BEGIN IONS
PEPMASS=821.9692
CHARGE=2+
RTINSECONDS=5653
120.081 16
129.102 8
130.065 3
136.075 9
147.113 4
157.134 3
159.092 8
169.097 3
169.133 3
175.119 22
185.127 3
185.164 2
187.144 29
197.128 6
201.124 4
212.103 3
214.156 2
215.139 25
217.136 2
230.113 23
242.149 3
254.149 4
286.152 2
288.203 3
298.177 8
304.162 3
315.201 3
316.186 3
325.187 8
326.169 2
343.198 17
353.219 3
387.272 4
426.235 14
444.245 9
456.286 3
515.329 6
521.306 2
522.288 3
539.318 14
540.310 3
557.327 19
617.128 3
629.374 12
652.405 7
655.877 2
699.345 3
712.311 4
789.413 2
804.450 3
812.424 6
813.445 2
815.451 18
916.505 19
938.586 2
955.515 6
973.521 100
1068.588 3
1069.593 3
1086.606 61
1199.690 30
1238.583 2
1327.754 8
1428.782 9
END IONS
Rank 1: TLTQLLGTWNGAVIR 99%
Modifications: none | Elemental formula: C74H123N21O21 | Precursor mass error: +2.2 ppm | Explained intensity: 79% | Organism: Paracoccus denitrificans | Measured neutral mass: 1641.924 Da
Fragment assignments: 159.09 is imm. W | 175.12 is y1+ | 187.14 is a2+ | 197.13 is b2-H2O+ | 212.10 is internal TQ-H2O | 214.16 is internal QL-CO | 215.14 is b2+ | 230.11 is internal TQ | 242.15 is internal QL | 288.20 is y2+ | 298.18 is b3-H2O+ | 316.19 is b3+ | 325.19 is internal LTQ-H2O | 343.20 is internal LTQ | 387.27 is y3+ | 426.24 is b4-H2O+ | 444.25 is b4+ | 515.33 is y5+ | 539.32 is b5-H2O+ | 557.33 is b5+ | 629.37 is y6+ | 652.41 is b6-H2O+ | 815.45 is y7+ | 916.51 is y8+ | 955.52 is y9-H2O+ | 973.52 is y9+ | 1068.59 is y10-H2O+ | 1069.59 is y10-H2O+ 13C | 1086.61 is y10+ | 1199.69 is y11+ | 1327.75 is y12+

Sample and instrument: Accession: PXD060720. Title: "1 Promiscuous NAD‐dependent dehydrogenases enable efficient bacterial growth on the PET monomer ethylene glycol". Biological source: Paracoccus denitrificans SD1. Cell pellets lysed in detergent with heat and sonication, reduced (TCEP), alkylated (iodoacetamide), SP3 cleanup and tryptic digest, C18 desalting; nanoLC C18 reversed-phase, Orbitrap, data-independent acquisition. The sample: material: cells. The peptides come from proteins digested with trypsin. Recorded with HCD fragmentation (instrument: Orbitrap Exploris 480).